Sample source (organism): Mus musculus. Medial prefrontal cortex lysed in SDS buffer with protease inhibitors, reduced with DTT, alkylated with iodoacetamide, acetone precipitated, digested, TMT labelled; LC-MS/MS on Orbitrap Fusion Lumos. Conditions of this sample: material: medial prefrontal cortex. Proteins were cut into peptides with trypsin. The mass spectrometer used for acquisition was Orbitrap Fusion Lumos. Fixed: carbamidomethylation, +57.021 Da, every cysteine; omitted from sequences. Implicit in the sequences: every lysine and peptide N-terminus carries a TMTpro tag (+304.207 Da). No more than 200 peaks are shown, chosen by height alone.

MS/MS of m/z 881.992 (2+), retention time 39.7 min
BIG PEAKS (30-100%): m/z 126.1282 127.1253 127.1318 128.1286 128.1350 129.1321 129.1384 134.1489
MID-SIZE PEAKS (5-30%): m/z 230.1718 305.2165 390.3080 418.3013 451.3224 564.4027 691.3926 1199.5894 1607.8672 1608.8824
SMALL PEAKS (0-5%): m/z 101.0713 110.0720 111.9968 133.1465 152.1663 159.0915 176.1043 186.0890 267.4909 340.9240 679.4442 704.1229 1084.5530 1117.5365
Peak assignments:
m/z 126.1282: tag reporter
m/z 127.1253: tag reporter
m/z 127.1318: tag reporter
m/z 128.1286: tag reporter
m/z 128.1350: tag reporter
m/z 129.1321: tag reporter
m/z 129.1384: tag reporter
m/z 133.1465: tag reporter
m/z 134.1489: tag reporter
m/z 305.2165: intact tag
m/z 390.3080: a1
m/z 418.3013: b1
m/z 451.3224: y1
m/z 564.4027: y2
m/z 679.4442: y3
m/z 691.3926: b4
m/z 1084.5530: b7
m/z 1199.5894: b8
Proposed peptide: LSADTYEDLK
How sure: high, 99%
Intensity explained: 92%; Taxon: Mus musculus; Neutral mass: 1761.969 Da; Stretches of unproven order: S2-D4, T5-E7